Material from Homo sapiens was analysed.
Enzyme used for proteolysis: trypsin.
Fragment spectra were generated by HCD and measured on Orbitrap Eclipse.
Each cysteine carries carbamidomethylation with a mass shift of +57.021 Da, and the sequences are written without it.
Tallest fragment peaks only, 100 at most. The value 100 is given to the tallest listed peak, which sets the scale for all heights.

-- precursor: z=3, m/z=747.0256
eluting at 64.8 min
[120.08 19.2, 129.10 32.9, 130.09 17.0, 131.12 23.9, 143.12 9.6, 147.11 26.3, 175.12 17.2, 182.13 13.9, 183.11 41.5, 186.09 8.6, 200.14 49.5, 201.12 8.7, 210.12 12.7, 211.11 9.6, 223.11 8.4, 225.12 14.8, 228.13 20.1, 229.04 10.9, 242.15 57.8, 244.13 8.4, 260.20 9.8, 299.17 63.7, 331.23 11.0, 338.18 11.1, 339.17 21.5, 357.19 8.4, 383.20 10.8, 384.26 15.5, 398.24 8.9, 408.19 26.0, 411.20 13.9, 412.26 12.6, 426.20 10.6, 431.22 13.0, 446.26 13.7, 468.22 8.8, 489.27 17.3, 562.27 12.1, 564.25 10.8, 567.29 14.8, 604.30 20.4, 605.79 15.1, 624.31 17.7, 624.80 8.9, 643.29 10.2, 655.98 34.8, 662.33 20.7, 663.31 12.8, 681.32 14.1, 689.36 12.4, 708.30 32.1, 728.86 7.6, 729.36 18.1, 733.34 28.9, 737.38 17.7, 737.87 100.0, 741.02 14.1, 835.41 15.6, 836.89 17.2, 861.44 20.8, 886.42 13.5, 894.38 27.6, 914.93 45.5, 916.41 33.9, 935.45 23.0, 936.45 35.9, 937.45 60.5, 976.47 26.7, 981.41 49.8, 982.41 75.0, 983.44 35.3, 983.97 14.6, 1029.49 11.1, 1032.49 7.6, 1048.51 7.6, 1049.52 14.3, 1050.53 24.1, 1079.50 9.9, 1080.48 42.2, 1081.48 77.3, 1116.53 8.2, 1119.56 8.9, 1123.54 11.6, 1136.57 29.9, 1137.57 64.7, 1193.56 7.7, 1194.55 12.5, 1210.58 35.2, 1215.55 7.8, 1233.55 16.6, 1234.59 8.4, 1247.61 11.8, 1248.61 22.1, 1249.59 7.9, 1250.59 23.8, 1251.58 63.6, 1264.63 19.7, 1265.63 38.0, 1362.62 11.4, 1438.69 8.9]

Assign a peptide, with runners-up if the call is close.
SSVHGVSFDISFDKEDSVQR (prob. 0.99)

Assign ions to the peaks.
ion	m/z
imm(F)	120.08
y1	175.12
int GVS	244.13
a4	383.20
b4	411.20
y7^2	431.22
b5	468.22
y4	489.27
y9^2	562.27
b6	567.29
y5	604.30
y10^2	605.79
y17^3	655.98
y11^2	662.33
y6	733.34
p-H2O^3	741.02
y14^2	836.89
y7	861.44
y15^2	886.42
y16^2	914.93
b9	916.41
y8	976.47
b10	1029.49
b11	1116.53
y9	1123.54
y10-NH3	1193.56
y10	1210.58
y12	1438.69